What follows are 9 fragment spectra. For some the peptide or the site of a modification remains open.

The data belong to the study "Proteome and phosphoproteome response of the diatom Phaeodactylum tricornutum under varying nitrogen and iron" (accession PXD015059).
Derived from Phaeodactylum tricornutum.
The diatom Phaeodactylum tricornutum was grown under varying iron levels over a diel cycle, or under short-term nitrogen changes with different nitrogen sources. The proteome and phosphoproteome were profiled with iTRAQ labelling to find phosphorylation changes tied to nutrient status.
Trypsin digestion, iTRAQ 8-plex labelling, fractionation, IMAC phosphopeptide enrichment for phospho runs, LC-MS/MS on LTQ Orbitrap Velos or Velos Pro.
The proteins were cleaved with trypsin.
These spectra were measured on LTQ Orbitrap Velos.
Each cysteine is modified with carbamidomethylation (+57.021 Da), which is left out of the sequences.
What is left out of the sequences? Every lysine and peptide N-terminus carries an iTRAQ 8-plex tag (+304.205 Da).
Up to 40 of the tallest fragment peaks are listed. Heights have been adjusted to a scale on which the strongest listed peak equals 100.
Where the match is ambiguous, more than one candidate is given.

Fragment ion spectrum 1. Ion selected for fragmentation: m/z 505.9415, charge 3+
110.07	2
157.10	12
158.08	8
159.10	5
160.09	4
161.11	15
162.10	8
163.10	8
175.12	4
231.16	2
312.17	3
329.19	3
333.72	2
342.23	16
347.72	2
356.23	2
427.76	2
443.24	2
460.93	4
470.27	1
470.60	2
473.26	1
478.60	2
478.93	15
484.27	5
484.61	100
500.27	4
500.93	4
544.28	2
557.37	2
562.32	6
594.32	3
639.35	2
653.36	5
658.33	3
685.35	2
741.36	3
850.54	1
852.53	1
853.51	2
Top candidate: RLHM[Oxidation]NTNPGR
Estimated confidence: highly likely, 90%
Matched peaks:
mz,ion
175.12,y1
329.19,y3
443.24,y4
544.28,y5
658.33,y6
231.16,b1++
356.23,b3++
594.32,b7++
312.17,y3-NH3
741.36,y7-CH4SO
557.37,b2-NH3
347.72,b3-NH3++
484.61,p-CH4SO+++
500.27,p-NH3+++
110.07,immonium H

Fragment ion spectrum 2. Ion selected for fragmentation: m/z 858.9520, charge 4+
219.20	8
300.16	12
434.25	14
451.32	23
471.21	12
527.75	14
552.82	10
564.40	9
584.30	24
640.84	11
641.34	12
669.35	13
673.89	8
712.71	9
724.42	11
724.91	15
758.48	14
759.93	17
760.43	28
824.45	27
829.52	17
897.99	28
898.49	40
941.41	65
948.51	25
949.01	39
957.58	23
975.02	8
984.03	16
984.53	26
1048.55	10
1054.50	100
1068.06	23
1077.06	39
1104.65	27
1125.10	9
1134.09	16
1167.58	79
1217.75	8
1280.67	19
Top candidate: EYNDDILLGEATFEATEIFGAAGHLK
Estimated confidence: almost certain, 99%
Matched peaks:
mz,ion
451.32,y1
564.40,y2
758.48,y4
829.52,y5
957.58,y7
1104.65,y8
552.82,y8++
1217.75,y9
673.89,y10++
724.42,y11++
759.93,y12++
824.45,y13++
897.99,y14++
948.51,y15++
984.03,y16++
1048.55,y17++
1077.06,y18++
434.25,b1
941.41,b5
1054.50,b6
1167.58,b7
1280.67,b8
975.02,y16-H2O++
1068.06,y18-H2O++
1125.10,y19-NH3++
300.16,int LGE
724.91,y11++ isotope
760.43,y12++ isotope
898.49,y14++ isotope
949.01,y15++ isotope
984.53,y16++ isotope

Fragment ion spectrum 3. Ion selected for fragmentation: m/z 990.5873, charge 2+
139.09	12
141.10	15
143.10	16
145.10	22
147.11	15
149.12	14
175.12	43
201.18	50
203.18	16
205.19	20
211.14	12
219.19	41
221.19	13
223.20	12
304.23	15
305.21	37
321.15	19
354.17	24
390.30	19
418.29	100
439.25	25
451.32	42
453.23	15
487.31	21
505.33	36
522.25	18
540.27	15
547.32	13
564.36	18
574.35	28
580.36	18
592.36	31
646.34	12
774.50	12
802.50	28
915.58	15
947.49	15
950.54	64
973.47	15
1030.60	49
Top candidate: LSSPLLDPSSVEK
Estimated confidence: highly likely, 90%
Matched peaks:
mz,ion
451.32,y1
580.36,y2
950.54,y6
418.29,b1
505.33,b2
592.36,b3
802.50,b5
915.58,b6
1030.60,b7
487.31,b2-H2O
574.35,b3-H2O
390.30,a1
564.36,a3
774.50,a5
211.14,int PL
439.25,int PLLD
305.21,cleaved tag

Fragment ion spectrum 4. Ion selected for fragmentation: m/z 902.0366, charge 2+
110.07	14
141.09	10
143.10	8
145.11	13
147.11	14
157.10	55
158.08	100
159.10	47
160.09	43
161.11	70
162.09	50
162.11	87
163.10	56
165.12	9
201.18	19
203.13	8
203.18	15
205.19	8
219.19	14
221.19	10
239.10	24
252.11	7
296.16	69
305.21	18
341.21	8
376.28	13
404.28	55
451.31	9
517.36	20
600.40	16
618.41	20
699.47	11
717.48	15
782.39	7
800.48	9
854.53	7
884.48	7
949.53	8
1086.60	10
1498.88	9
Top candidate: VLTVHNQQQK
Estimated confidence: almost certain, 99%
Matched peaks:
mz,ion
451.31,y1
949.53,y5
1086.60,y6
404.28,b1
517.36,b2
618.41,b3
717.48,b4
854.53,b5
600.40,b3-H2O
699.47,b4-H2O
376.28,a1
110.07,immonium H
305.21,cleaved tag

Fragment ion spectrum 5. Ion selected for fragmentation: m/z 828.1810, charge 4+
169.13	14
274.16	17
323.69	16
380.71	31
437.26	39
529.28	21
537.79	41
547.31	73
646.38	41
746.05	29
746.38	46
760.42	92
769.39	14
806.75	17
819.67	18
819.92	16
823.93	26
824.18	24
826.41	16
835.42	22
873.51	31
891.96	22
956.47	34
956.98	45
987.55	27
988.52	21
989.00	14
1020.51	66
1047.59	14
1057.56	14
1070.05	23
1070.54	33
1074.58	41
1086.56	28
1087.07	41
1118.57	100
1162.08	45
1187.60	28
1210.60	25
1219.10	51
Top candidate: GGQVNLNSPVQEIVTREDGSVDYLLM[Oxidation]R
Estimated confidence: highly likely, 90%
Matched peaks:
mz,ion
826.41,y6
835.42,y14++
891.96,y15++
956.47,y16++
1020.51,y17++
1070.05,y18++
1118.57,y19++
746.05,y19+++
1162.08,y20++
1219.10,y21++
547.31,b3
646.38,b4
760.42,b5
873.51,b6
987.55,b7
1074.58,b8
1086.56,y19-CH4SO++
1210.60,y21-NH3++
1057.56,b8-NH3
823.93,p-NH3++++
746.38,y19+++ isotope
824.18,p-NH3++++ isotope
956.98,y16++ isotope
1070.54,y18++ isotope
1087.07,y19-CH4SO++ isotope

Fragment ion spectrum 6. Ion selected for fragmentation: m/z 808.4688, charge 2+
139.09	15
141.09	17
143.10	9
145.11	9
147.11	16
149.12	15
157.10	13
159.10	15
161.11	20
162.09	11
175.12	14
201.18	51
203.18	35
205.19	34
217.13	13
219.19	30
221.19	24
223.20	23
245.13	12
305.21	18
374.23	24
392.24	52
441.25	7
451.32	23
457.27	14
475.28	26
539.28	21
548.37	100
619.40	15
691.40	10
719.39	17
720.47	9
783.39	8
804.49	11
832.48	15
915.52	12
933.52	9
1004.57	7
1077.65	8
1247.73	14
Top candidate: SM[Oxidation]PFLTAPK
Estimated confidence: almost certain, 99%
Matched peaks:
mz,ion
451.32,y1
548.37,y2
619.40,y3
1077.65,y7
392.24,b1
539.28,b2
783.39,b4
475.28,b2-CH4SO
719.39,b4-CH4SO
832.48,b5-CH4SO
933.52,b6-CH4SO
1004.57,b7-CH4SO
305.21,cleaved tag

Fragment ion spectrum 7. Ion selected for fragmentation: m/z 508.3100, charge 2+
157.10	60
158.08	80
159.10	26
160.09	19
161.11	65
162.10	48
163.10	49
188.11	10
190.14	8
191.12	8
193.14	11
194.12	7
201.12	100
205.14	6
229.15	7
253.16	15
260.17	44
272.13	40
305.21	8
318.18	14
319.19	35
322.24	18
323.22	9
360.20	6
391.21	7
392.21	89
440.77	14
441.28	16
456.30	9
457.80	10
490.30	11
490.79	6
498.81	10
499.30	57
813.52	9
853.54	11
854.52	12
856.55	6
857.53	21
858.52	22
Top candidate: none found

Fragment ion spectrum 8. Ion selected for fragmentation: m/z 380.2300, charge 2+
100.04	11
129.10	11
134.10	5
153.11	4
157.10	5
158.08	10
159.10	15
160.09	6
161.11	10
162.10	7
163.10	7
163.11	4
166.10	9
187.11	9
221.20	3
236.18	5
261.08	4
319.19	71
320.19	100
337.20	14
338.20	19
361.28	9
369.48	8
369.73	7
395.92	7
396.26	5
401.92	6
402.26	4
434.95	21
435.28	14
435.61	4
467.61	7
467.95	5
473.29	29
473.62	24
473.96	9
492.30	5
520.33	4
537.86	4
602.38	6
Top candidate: not identified

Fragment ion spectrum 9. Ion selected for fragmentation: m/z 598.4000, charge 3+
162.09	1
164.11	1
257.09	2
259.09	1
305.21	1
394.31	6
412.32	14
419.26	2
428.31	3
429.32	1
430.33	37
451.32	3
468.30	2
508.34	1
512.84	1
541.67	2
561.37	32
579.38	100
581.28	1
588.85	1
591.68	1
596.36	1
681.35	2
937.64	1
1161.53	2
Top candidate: unassigned